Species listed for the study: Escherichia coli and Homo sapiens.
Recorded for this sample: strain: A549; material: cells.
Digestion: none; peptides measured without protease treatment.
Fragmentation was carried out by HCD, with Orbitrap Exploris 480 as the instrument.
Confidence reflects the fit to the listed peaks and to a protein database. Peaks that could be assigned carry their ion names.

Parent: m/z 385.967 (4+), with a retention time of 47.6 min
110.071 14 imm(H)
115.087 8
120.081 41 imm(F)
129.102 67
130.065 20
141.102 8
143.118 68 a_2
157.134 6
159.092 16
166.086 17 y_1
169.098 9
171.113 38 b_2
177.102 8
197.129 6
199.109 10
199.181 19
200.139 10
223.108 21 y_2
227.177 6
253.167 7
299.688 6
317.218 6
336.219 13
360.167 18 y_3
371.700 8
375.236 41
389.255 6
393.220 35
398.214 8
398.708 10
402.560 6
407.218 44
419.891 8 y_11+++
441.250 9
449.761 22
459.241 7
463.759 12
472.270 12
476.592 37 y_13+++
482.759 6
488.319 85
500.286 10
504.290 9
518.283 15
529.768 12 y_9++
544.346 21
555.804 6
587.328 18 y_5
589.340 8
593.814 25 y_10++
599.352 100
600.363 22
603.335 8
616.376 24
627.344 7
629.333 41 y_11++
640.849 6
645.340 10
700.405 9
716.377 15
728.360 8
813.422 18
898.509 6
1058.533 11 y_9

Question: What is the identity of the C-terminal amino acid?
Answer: F, phenylalanine.

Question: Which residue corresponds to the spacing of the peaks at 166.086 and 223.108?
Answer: Measured gap 57.022 versus residue mass 57.021: a match to glycine (G).

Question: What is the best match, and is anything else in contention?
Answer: IGLAKDDQLKVHGF - firm, 99%
Probable second peptide in the scan: KDKWSPALQIRTV, 4+, precursor 386.23. Ions: y_3 375.236, y_4 488.319, y_5 616.376, b_5 645.340, b_7 813.422